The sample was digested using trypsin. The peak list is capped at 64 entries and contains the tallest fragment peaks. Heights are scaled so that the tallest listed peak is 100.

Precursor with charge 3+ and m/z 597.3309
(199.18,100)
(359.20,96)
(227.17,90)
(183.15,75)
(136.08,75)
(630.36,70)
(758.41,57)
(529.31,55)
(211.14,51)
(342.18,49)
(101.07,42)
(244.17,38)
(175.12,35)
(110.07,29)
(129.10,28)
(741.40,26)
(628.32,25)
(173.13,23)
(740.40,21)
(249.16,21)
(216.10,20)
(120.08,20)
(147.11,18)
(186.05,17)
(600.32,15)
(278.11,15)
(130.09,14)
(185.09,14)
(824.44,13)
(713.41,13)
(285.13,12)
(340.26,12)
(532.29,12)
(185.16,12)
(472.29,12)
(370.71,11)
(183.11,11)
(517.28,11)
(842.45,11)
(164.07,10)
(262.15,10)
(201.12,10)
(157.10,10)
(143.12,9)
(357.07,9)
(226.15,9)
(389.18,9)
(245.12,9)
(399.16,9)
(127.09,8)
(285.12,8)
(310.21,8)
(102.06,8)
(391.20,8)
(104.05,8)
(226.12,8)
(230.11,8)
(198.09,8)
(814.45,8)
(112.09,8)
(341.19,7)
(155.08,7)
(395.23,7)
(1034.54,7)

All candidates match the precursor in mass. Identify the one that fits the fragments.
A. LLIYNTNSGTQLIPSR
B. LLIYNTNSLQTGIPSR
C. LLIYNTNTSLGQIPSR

LLIYNTNSLQTGIPSR, listed as B.

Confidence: very high, 99%
Fragment ions: y1 at 175.12, y2 at 262.15, y3 at 359.20, y4 at 472.29, y5 at 529.31, y6 at 630.36, y7 at 758.41, b2 at 227.17, b3 at 340.26, y2-NH3 at 245.12, y3-H2O at 341.19, y3-NH3 at 342.18, y7-H2O at 740.40, y7-H2O^2 at 370.71, b7-H2O at 814.45, a2 at 199.18, internal PS-CO at 157.10, internal SL-CO at 173.13, internal SL-H2O at 183.11, internal IP-CO at 183.15, internal PS at 185.09, internal NT-H2O at 198.09, internal SL at 201.12, internal IP at 211.14, internal NT at 216.10, internal QT at 230.11, internal YN at 278.11, internal IYN at 391.20, Q immonium at 101.07, R-NH3 immonium at 112.09, Y immonium at 136.08